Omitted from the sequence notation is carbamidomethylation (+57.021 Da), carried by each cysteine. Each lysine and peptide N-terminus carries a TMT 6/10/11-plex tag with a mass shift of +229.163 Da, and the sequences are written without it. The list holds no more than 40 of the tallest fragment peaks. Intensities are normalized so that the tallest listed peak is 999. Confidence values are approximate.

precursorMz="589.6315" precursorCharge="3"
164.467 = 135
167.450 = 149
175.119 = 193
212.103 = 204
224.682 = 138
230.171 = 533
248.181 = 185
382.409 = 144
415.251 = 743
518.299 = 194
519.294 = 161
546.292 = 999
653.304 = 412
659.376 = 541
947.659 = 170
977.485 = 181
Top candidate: GQMLMPNIGYGSNR [0.90]
Modified residues: only the fixed ones
Calculated monoisotopic mass: 1765.8806 Da
Precursor mass error: -4.5 ppm
Matched intensity: 79%
Backbone bonds with an ion: 6 of 13
Source protein: 60S ribosomal protein L32 (rpl32, Q24JV1)
Order taken from the database: G1-Q2, P6-I8, G9-N13
Peaks accounted for: 175.12 [y(1)], 212.10 [internal-PN], 230.17 [whole tag], 415.25 [b(2)], 518.30 [a(3)], 546.29 [b(3)], 653.30 [y(6)], 659.38 [b(4)], 977.49 [y(9)]

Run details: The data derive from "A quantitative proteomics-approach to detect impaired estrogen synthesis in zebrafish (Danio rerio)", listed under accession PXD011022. The sample under study is from Danio rerio. Recorded for this sample: material: liver; time: 21 days exposure. The proteins were cleaved with trypsin. Measured on Q Exactive.